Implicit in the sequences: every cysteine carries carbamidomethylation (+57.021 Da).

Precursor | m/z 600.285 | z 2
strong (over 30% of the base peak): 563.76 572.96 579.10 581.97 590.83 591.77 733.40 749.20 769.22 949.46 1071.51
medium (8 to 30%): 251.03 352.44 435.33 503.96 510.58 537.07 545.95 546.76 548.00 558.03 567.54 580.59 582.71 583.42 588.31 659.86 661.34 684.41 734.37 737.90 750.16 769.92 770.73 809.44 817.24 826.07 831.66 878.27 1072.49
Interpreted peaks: y5 at 579.10; parent-H2O²⁺ at 591.77; y9 at 1071.51; y9 iso1 at 1072.49
Candidates, best first:
1. KAEEYTEAMK: 0.60
2. something else: 0.40

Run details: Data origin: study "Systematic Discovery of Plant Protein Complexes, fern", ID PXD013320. Organism: Ceratopteris richardii. The sample: run type: fraction series; material: frond extract; extract: native extract, size exclusion chromatography. enzyme=trypsin. Run on Orbitrap Fusion. Fragment tolerance: 0.5 m/z.